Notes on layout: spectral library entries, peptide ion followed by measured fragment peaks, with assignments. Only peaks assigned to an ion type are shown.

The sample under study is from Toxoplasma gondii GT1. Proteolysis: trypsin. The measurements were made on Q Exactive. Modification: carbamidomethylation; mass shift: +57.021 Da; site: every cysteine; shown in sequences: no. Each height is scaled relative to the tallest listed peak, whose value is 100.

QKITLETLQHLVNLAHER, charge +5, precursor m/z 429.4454
175.119 39 y1
221.114 24 y3++
240.134 36 b2-NH3
256.632 14 y4++
304.160 25 y2
313.175 11 y5++
353.217 32 b3-NH3
363.536 12 y9+++
379.207 16 internal LQH
419.728 13 y7++
441.219 100 y3
453.279 12 b4-H2O
454.265 36 b4-NH3
471.291 14 b4
476.271 15 y8++
477.598 13 y12+++
512.256 96 y4
544.800 45 y9++
599.822 16 y10-H2O++
600.320 27 y10-NH3++
625.338 32 y5
715.900 11 y12++
739.382 71 y6
780.411 11 y13++
838.450 56 y7
951.534 34 y8
1088.596 18 y9
Estimated probability: 99%

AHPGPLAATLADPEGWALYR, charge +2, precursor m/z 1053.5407
155.081 5 internal PG
175.119 6 y1
181.109 5 a2
183.148 4 internal PL-CO
209.103 21 b2
211.143 3 internal PL
252.134 4 internal PGP
282.180 3 internal PLA
353.218 2 internal PLAA
363.176 4 b4
365.218 12 internal PGPL
436.254 18 internal PGPLA
507.291 13 internal PGPLAA
522.300 3 y4
644.346 3 b7
765.404 11 y6
872.454 3 y16++
876.433 3 y7-H2O
940.488 5 y18-H2O++
949.492 32 y18++
991.496 100 y8
1009.013 2 y19-H2O++
1009.506 3 y19-NH3++
1106.522 14 y9
1115.583 12 b12
1177.562 21 y10
1290.645 13 y11
1391.697 24 y12
1462.724 22 y13
1533.765 15 y14
1743.899 7 y16
1800.923 6 y17
1897.981 13 y18
Estimated probability: 99%

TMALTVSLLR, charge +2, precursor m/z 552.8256
86.097 55 imm. L/I
104.053 5 imm. M
157.133 7 internal AL-CO
173.128 3 internal TV-CO
175.118 17 y1
185.128 5 internal AL
199.180 11 internal LL-CO
201.123 17 internal TV
203.084 4 internal MA
205.100 83 a2
215.138 7 internal LT
227.175 7 internal LL
233.095 61 b2
268.166 4 internal ALT-H2O
271.176 4 y2-NH3
286.122 3 b3-H2O
286.175 3 internal ALT
288.204 3 y2
304.132 43 b3
401.289 4 y3
471.294 3 y4-NH3
488.318 23 y4
587.386 31 y5
688.433 80 y6
801.517 44 y7
854.545 6 y8-H2O
855.533 3 y8-NH3
872.553 100 y8
Estimated probability: 99%